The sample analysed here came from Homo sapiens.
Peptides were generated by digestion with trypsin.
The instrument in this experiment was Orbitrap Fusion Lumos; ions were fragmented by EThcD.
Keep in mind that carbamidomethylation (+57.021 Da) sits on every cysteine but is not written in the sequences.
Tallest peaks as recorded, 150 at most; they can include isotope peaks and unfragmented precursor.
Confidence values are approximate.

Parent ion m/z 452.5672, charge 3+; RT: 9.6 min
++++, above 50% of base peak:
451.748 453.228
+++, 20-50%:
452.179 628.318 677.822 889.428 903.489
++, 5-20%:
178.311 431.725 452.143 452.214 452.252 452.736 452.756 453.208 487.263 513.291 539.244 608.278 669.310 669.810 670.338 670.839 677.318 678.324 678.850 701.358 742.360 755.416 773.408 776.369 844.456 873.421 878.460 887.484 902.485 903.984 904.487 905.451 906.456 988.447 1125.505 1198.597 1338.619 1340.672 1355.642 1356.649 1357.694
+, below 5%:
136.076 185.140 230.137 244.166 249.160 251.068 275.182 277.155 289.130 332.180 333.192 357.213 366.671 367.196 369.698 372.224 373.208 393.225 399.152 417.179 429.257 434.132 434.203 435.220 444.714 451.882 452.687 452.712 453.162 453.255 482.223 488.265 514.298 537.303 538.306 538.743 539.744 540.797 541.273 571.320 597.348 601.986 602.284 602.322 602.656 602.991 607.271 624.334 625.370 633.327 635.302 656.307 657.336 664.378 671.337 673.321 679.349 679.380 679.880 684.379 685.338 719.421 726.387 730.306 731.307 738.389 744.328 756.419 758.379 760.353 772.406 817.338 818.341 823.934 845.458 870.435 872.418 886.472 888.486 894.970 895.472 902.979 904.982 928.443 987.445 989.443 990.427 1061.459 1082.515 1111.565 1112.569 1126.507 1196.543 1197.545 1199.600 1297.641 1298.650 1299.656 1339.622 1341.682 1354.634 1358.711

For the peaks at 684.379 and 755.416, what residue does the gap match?
A gap of 71.037 fits alanine (A), residue mass 71.037.

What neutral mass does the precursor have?
Take the m/z, subtract 1.00728, multiply what remains by 3, and you get 1354.680 Da.

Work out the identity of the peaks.
275.182 c2, 369.698 b8(2+), 429.257 c4, 435.220 b9(2+), 487.263 y4, 488.265 y4 M+1, 597.348 c6, 602.284 z5, 684.379 c7, 738.389 b8, 755.416 c8, 756.419 c8 M+1, 760.353 z7, 776.369 y7, 873.421 y8, 928.443 z9, 1082.515 z11, 1111.565 c11, 1112.569 c11 M+1, 1198.597 c12, 1199.600 c12 M+1

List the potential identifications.
TRGPAPSAMPQSR
Posterior probability: 99%

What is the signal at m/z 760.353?
What appears at m/z 760.353 is z7, namely the last 7 residues (SAMPQSR), charge 1+.

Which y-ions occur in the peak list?
y4, y7 and y8.